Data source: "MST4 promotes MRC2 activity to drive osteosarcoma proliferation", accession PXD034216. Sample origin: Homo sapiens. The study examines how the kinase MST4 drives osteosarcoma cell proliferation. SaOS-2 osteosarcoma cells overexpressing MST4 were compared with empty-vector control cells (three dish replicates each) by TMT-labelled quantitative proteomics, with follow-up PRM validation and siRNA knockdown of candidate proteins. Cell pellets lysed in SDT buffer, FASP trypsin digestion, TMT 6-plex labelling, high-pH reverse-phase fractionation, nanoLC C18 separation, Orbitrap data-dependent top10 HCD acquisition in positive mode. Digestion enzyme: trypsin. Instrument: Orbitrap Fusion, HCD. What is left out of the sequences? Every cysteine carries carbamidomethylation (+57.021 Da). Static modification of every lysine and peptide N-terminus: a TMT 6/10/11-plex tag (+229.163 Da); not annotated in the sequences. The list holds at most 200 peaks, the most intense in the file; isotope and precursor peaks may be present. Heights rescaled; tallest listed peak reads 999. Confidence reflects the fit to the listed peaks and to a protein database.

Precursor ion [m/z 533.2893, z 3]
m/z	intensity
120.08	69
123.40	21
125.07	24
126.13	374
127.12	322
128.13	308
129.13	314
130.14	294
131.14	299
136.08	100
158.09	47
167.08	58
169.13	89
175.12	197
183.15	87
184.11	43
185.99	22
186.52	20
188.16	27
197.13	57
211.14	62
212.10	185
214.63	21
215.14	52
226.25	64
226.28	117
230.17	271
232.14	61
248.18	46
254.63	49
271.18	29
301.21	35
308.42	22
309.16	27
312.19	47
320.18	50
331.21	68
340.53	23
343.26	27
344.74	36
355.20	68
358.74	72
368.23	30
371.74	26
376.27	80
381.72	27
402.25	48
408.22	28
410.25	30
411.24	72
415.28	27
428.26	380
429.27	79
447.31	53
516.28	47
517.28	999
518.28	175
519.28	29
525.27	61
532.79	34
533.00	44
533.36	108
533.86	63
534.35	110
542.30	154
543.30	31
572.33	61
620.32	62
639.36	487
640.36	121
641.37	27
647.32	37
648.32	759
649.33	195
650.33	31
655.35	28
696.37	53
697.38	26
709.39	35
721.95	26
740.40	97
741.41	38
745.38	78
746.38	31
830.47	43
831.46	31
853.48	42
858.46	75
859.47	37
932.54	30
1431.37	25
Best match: TADMPLTPNPVGR (secure)
Molecular formula: C66[13C]4H117N18[15N]O21S | From protein: Kinesin-like protein KIF14 (KIF14, Q15058) | Residues: 75-87 | Organism: Homo sapiens
Peaks accounted for:
mz,ion
126.13,reporter ion
127.12,reporter ion
128.13,reporter ion
129.13,reporter ion
130.14,reporter ion
131.14,reporter ion
158.09,y1-NH3
169.13,internal-PV-CO
175.12,y1
183.15,internal-PL-CO
184.11,internal-PN-CO
197.13,internal-PV
211.14,internal-PL
212.10,internal-PN
214.63,y4++
215.14,internal-LT
230.17,tag ion
232.14,y2
309.16,internal-PNP
312.19,internal-PLT
320.18,y6++
331.21,b1
402.25,b2
408.22,internal-PNPV
411.24,y4-NH3
428.26,y4
429.27,y4 iso1
517.28,b3
518.28,b3 iso1
519.28,b3 iso2
525.27,y5-NH3
542.30,y5
543.30,y5 iso1
620.32,a4
639.36,y6
640.36,y6 iso1
641.37,y6 iso2
648.32,b4
649.33,b4 iso1
650.33,b4 iso2
740.40,y7
741.41,y7 iso1
745.38,b5
746.38,b5 iso1
853.48,y8
858.46,b6
932.54,y9-H2O